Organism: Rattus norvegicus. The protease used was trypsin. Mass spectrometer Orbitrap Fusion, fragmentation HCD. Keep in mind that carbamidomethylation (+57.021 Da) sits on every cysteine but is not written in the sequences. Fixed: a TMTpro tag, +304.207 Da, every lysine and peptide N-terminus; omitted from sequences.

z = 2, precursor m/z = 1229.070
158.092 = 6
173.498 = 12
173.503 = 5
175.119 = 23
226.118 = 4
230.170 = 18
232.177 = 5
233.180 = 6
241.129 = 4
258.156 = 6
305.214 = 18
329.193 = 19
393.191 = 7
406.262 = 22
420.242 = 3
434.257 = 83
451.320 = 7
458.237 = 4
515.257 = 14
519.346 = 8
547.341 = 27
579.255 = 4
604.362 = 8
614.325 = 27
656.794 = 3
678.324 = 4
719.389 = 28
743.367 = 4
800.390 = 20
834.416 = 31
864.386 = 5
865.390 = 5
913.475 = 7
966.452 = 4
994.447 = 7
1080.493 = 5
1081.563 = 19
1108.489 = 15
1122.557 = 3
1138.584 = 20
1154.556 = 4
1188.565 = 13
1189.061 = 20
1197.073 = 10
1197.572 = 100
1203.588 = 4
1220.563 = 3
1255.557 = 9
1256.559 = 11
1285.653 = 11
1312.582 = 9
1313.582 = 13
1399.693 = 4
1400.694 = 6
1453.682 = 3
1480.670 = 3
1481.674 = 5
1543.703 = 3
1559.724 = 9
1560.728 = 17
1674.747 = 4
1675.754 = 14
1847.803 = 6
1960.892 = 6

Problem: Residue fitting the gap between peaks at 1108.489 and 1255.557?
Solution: Spacing 147.068 -> phenylalanine (F), residue mass 147.068.

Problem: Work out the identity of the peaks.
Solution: [(158.092, "y1-NH3"), (175.119, "y1"), (226.118, "internal GPA"), (258.156, "y2-CH4SO"), (305.214, "intact tag"), (329.193, "y3-CH4SO"), (393.191, "y3"), (406.262, "a1"), (434.257, "b1"), (458.237, "y4-CH4SO"), (515.257, "y5-CH4SO"), (519.346, "a2"), (547.341, "b2"), (579.255, "y5"), (604.362, "b3"), (614.325, "y6-CH4SO"), (678.324, "y6"), (719.389, "b4"), (743.367, "y7-CH4SO"), (800.390, "y8-CH4SO"), (834.416, "b5"), (864.386, "y8"), (913.475, "y9-CH4SO"), (966.452, "a6"), (994.447, "b6"), (1080.493, "a7"), (1081.563, "y11-CH4SO"), (1108.489, "b7"), (1138.584, "y12-CH4SO"), (1197.073, "parent-CH4SO^2+"), (1220.563, "parent-NH3^2+"), (1255.557, "b8"), (1256.559, "b8 isotope"), (1285.653, "y13-CH4SO"), (1312.582, "b9"), (1313.582, "b9 isotope"), (1399.693, "y14-CH4SO"), (1400.694, "y14-CH4SO isotope"), (1480.670, "b11"), (1481.674, "b11 isotope"), (1559.724, "y15-CH4SO"), (1674.747, "y16-CH4SO")]

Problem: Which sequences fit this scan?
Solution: ELGDDCNFGPALGEVGEAM(ox)R
Probability correct: 99%

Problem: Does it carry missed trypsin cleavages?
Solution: It has none.